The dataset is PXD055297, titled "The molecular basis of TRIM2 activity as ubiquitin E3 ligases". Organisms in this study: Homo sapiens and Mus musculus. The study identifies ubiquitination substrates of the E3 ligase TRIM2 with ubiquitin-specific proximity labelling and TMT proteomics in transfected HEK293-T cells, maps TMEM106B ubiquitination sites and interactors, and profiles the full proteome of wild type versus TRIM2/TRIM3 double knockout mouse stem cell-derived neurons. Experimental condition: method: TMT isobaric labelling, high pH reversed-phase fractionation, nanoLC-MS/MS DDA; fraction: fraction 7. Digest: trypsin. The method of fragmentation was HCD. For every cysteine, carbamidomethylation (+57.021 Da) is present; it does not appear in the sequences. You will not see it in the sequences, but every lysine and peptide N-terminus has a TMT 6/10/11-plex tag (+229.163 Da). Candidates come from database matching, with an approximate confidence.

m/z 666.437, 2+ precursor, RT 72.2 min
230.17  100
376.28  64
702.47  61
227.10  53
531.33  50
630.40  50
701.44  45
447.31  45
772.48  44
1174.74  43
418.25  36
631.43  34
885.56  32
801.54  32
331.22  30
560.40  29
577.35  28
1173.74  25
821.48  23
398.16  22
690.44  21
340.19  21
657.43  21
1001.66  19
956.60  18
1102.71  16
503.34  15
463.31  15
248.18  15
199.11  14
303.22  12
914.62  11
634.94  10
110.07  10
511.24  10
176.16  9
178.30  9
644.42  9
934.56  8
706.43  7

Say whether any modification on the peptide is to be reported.
No, none to report.

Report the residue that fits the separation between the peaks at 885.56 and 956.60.
The residue mass of alanine (A) is 71.04, which matches the gap of 71.04.

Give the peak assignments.
230.17,cleaved tag
303.22,a1
331.22,b1
376.28,y1
418.25,b2
447.31,y2
503.34,a3
531.33,b3
560.40,y3
630.40,b4
631.43,y4
657.43,p-18^2
701.44,b5
702.47,y5
772.48,b6
801.54,y6
885.56,b7
914.62,y7
956.60,b8
1001.66,y8

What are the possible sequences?
TSLVAALAK
Reliability: 99%

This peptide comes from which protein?
Midasin (Mdn1, A2ANY6, Mus musculus), residues 1755 to 1763.

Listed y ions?
y1, y2, y3, y4, y5, y6, y7 and y8.

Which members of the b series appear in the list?
b1, b2, b3, b4, b5, b6, b7 and b8.